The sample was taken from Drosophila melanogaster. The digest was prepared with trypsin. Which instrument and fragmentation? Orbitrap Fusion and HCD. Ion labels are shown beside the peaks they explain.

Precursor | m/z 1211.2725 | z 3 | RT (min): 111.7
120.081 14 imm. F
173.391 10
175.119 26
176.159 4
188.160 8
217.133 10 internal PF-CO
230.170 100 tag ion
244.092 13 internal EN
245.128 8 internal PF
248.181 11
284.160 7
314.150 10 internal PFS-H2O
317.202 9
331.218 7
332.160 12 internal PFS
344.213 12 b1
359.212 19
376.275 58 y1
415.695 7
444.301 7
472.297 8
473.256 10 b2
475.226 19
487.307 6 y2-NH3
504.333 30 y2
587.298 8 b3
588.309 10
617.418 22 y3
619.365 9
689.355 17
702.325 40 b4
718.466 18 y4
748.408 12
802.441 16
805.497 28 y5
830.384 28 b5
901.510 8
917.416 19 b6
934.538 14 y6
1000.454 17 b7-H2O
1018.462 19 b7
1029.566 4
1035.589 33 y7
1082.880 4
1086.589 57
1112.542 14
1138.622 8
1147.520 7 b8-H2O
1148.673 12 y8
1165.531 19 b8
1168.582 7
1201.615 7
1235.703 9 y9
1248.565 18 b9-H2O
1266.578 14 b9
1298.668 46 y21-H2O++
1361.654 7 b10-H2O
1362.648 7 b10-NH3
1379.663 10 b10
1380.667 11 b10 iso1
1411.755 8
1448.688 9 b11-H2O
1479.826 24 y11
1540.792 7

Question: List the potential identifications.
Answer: {"[TMT6plex]-NENDQSTFTLSVNEQDTPFSLTESTLQK[TMT6plex]": 0.99}

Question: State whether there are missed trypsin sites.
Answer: There are none.

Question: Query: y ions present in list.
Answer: y1, y2, y3, y4, y5, y6, y7, y8, y9 and y11.

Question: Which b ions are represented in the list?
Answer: b1, b2, b3, b4, b5, b6, b7, b8, b9 and b10.